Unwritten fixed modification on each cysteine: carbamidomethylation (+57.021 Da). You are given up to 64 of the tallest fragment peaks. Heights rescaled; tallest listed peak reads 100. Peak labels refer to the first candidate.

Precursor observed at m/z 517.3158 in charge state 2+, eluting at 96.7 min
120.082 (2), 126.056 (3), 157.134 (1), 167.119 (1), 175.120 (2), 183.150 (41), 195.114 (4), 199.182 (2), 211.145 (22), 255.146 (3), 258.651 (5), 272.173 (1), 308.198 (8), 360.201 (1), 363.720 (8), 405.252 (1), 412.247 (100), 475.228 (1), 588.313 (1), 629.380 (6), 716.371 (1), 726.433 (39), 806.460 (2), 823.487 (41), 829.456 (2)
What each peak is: 175.120 = y1 +R, 272.173 = y2 +P, 258.651 = y4(2+) +PF, 629.380 = y5 +I, 726.433 = y6 +P, 363.720 = y6(2+), 823.487 = y7 +P, 412.247 = y7(2+), 211.145 = b2 +PL, 308.198 = b3 +P, 405.252 = b4 +P, 255.146 = y2-NH3, 806.460 = y7-NH3, 183.150 = a2, 167.119 = int. PP-CO, 195.114 = int. PP, 120.082 = immonium F
Putative peptide: PLPPIPFPR (confidence 99%)
Molecular formula: C52H80N12O10 | Precursor mass error: +4.8 ppm | From protein: Follicular dendritic cell secreted peptide (FDCSP, Q8NFU4) | Measured neutral mass: 1032.617 Da

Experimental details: The analysed material came from Homo sapiens. Experimental condition: material: saliva; clinical group: healthy. Proteins were proteolysed with trypsin. The method of fragmentation was HCD.